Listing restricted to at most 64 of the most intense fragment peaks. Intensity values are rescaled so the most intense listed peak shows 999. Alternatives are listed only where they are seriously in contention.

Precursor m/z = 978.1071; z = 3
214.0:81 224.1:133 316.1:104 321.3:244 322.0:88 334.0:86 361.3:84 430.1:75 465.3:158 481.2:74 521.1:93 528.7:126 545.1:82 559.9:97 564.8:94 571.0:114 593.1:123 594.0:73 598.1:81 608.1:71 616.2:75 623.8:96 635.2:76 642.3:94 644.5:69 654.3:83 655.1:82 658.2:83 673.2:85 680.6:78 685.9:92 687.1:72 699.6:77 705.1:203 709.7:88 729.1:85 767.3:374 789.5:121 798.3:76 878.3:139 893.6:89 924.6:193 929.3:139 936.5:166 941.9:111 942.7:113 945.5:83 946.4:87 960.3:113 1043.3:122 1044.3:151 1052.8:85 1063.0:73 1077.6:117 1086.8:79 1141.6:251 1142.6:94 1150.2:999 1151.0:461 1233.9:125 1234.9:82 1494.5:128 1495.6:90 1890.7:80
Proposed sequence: FSGSSPAPPSQPQGLSYAEDAAEHENMK
Match probability: 90%
Modified residues: none
Calculated mass: 2931.2981 Da
Mass error: +0.5 ppm
Cleavages seen: 12 of 27
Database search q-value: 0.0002
Source protein: FH1/FH2 domain-containing protein 3 (FHOD3, Q2V2M9)
Location: 1287-1314
Organism: Homo sapiens
Measured neutral mass: 2931.299 Da
Order not fixed by the main ion series: F1-S5, P6-A7, Q13-L15, S16-E19, A22-E23, E25-K28
What each peak is: 521.1 (y4), 658.2 (y5), 430.1 (y7 2+), 929.3 (y8), 465.3 (y8 2+), 1044.3 (y9), 1494.5 (y13), 945.5 (y17 2+), 673.2 (y18 3+), 1052.8 (y19 2+), 1150.2 (y21 2+), 767.3 (y21 3+), 1233.9 (y23 2+), 1043.3 (b11), 571.0 (b12 2+), 545.1 (b6-H2O), 616.2 (b7-H2O), 654.3 (b14-H2O 2+), 1495.6 (y13 iso1)

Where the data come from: Sample organism: Homo sapiens. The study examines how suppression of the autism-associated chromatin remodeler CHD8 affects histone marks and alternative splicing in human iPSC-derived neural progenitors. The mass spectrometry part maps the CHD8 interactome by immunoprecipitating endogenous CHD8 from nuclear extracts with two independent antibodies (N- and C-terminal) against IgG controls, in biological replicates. Digestion enzyme: trypsin. Mass spectrometer Orbitrap Fusion, fragmentation HCD. Fragments were measured at unit resolution, so match them within 0.5 m/z.